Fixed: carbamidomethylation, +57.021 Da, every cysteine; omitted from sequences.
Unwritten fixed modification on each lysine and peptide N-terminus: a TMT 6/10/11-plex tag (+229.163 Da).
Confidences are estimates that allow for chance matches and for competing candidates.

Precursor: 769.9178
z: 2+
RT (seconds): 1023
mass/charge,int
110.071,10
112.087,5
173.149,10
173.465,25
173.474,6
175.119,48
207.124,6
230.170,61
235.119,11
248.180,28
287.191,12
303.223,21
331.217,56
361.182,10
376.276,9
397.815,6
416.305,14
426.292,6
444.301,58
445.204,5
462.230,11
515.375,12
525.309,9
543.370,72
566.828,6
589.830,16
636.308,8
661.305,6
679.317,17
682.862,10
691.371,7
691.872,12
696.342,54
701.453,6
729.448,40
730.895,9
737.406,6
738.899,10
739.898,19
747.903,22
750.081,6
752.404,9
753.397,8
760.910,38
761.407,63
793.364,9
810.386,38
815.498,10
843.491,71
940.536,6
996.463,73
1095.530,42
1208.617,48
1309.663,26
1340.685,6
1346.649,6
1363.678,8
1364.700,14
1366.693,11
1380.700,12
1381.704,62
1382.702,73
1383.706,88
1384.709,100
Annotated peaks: H immonium 110.071; R-NH3 immonium 112.087; y1 175.119; int PH-CO 207.124; cleaved tag 230.170; int PH 235.119; a1 303.223; b1 331.217; y3 361.182; a2 416.305; b2-H2O 426.292; b2 444.301; y4-NH3 445.204; y4 462.230; a3 515.375; b3 543.370; b8++ 589.830; y6-NH3 679.317; b10++ 682.862; y6 696.342; a4 701.453; b4 729.448; p-H2O++ 760.910; p-NH3++ 761.407; y7-NH3 793.364; y7 810.386; a5 815.498; b5 843.491; b6 940.536; y8 996.463; y9 1095.530; y10 1208.617
Proposed peptides:
1. TLVWNPHTGER (confidence 0.99)
Monoisotopic mass: 1537.8204 Da
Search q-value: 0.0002
Species: Chaetomium thermophilum

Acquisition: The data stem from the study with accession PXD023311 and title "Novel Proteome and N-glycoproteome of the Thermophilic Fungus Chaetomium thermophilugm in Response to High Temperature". Origin (species): Thermochaetoides thermophila. Experimental condition: strain: CGMCC 3.17990; material: mycelium; medium: CCM medium; time: 3 days growth; temperature: 30, 50 and 55 °C mixed in one TMT set; fraction: 15. Proteins were proteolysed with trypsin. Fragmentation by HCD; spectra measured on Q Exactive Plus.